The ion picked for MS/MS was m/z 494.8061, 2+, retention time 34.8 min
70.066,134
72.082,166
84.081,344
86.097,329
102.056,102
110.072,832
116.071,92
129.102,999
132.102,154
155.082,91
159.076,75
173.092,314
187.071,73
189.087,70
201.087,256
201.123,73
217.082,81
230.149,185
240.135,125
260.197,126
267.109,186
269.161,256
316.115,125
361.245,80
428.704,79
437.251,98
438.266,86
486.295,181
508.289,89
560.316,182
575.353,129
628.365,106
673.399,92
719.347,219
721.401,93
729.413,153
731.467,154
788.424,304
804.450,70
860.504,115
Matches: {"KEVATVTKL": 0.90, "KEILSGTKL": 0.05, "KTPTSLTKL": 0.05}
Different peptides fit this precursor.
Modifications: none
Molecular formula: C44H81N11O14
Calculated mass: 987.5964 Da
Error: +1.2 ppm
Explained intensity: 31%
Bonds covered: 5 of 8
Neutral mass: 987.598 Da
Identified fragments (best match): K-NH3 immonium at 84.081; L/I immonium at 86.097; a2 at 230.149; parent-NH3 2+ at 486.295; V immonium at 72.082; y7 at 731.467; y1 at 132.102; b7 at 729.413; y2 at 260.197; b2-H2O at 240.135; y8 at 860.504; b6 at 628.365; E immonium at 102.056; y3 at 361.245

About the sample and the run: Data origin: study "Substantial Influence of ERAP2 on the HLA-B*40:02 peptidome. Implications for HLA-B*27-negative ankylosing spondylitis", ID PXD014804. Species of origin: Homo sapiens. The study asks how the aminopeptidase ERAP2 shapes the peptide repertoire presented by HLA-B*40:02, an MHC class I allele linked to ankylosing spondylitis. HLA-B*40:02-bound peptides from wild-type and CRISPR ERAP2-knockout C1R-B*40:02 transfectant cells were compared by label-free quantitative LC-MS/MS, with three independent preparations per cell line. These peptides were analyzed without prior protease digestion. Instrument: Q Exactive (fragmentation by HCD).